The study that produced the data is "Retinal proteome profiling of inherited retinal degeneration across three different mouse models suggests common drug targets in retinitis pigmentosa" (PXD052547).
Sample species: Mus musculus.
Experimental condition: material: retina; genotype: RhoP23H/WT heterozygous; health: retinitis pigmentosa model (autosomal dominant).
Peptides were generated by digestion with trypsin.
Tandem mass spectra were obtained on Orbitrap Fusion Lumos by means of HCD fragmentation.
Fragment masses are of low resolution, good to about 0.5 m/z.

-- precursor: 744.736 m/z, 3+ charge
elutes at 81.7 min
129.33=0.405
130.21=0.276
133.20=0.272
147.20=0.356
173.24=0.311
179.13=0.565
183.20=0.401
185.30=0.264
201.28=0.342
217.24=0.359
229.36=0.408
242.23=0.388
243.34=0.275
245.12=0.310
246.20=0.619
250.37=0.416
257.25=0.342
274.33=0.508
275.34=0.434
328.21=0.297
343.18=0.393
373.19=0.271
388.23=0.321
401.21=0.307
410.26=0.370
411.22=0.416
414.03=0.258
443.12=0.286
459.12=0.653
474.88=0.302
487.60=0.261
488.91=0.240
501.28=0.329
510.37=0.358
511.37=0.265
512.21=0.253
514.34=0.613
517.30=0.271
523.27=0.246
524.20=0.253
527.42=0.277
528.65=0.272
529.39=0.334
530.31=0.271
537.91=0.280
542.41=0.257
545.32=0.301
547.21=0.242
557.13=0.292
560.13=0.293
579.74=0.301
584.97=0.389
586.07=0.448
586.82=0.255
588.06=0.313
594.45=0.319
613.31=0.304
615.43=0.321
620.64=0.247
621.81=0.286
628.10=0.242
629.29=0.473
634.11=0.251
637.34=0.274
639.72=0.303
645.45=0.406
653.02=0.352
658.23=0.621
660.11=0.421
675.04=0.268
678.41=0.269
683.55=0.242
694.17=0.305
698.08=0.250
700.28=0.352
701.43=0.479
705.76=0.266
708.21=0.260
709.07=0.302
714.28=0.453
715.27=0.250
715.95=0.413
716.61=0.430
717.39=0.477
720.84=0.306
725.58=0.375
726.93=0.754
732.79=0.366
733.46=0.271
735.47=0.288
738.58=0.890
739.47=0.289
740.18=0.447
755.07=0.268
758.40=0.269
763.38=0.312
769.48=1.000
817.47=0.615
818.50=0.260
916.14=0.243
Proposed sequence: C[Carbamidomethyl]LSALEELGTLQVTSQILQK via the M+1 peak (fairly confident)
Modified residues: carbamidomethylation on C1; Chemical formula: C96H167N25O33S; Calculated monoisotopic mass: 2230.1879 Da; Explained intensity: 20%; Protein: Hepatoma-derived growth factor-related protein 2 (Hdgfl2, Q3UMU9); Protein positions: 492-511; Neutral mass: 2231.186 Da (M+1 peak); Order not fixed by the main ion series: C1-L2, S3-L5, E6-T10, Q12-V13, L18-Q19
Labelled peaks:
147.20	y1
388.23	y3
501.28	y4
629.29	y5
716.61	y6
817.47	y7
579.74	y10²⁺
274.33	b2
545.32	b5
537.91	b10²⁺
594.45	b11²⁺
708.21	b13²⁺
758.40	b14²⁺
527.42	b5-H2O
133.20	a1
246.20	a2
738.58	prec-H2O³⁺
818.50	y7 iso1